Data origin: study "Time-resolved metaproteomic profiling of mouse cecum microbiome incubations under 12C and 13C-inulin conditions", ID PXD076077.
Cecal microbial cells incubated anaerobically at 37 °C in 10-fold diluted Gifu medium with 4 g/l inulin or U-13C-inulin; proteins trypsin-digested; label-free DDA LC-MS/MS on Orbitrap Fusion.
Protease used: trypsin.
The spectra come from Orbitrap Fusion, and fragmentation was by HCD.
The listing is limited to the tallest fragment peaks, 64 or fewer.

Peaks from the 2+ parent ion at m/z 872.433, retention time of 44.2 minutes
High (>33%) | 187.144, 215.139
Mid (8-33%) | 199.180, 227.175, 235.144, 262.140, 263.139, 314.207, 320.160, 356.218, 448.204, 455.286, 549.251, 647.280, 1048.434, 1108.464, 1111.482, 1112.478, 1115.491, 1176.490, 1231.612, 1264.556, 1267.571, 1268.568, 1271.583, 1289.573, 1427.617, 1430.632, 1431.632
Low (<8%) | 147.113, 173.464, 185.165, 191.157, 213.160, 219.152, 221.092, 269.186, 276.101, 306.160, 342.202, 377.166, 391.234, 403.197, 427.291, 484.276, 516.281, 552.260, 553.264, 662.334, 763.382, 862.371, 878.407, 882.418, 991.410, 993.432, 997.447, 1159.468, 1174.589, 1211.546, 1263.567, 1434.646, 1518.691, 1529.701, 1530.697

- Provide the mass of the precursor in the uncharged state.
  1742.851 Da, from (m/z − 1.00728) × 2.

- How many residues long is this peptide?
  A total of 15 residues.

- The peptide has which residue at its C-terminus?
  It is arginine (R).

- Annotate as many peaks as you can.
  306.160: y2 +MR; 647.280: y5 +PDE; 862.371: y7 +NT; 991.410: y8 +E; 1048.434: y9 +G; 1176.490: y10 +Q; 1289.573: y11 +I; 227.175: b2 +LI; 356.218: b3 +E; 455.286: b4 +V; 1159.468: y10-NH3; 199.180: a2; 427.291: a4; 342.202: internal IEV

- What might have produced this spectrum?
  LIEVIQGENTPDEMR (0.99)